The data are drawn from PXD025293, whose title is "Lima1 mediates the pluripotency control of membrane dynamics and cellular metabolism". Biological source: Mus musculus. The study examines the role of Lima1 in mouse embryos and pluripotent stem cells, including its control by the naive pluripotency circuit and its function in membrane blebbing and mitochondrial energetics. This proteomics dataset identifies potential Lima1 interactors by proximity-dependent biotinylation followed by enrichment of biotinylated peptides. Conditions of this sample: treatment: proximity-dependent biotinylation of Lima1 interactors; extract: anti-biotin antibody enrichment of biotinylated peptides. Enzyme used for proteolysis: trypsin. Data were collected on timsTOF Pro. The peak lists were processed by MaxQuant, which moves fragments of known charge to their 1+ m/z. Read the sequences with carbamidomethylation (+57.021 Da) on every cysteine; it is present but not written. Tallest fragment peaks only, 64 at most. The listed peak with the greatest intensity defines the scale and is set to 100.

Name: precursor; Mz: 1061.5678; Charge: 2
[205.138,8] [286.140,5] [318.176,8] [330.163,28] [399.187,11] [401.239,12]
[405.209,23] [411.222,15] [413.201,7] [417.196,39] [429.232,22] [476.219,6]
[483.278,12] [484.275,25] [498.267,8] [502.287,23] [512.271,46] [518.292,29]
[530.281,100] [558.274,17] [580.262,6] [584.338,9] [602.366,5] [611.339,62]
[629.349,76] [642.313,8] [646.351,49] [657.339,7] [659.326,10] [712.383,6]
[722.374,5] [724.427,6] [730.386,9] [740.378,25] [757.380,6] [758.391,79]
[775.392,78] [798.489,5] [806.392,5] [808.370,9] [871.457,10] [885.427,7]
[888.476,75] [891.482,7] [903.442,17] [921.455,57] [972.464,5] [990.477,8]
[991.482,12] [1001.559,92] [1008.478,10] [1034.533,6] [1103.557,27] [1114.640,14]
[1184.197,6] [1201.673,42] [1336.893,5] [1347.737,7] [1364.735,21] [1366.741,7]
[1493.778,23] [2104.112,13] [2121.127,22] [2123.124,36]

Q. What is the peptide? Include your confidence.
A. TVTDLVEYSIIIEQLSNGK - 0.99

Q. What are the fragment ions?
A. y3 = 318.176, internal-TDL = 330.163, b4-H2O = 399.187, y4 = 405.209, b4 = 417.196, internal-VTDL = 429.232, internal-IIEQ = 484.275, a5 = 502.287, b5-H2O = 512.271, y5 = 518.292, b5 = 530.281, b6-H2O = 611.339, b6 = 629.349, y6 = 646.351, b7-H2O = 740.378, y7-H2O = 757.380, b7 = 758.391, y7 = 775.392, y8-NH3 = 871.457, y8 = 888.476, b8-H2O = 903.442, b8 = 921.455, b9-H2O = 990.477, y9 = 1001.559, b9 = 1008.478, b10-H2O = 1103.557, y10 = 1114.640, y11 = 1201.673, b12 = 1347.737, y12 = 1364.735, y13 = 1493.778

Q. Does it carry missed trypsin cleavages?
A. The peptide contains none.

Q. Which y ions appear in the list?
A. y3, y4, y5, y6, y7, y8, y9, y10, y11, y12 and y13.

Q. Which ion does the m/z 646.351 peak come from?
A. It is y6 at m/z 646.351: the last 6 residues (QLSNGK), charge 1+.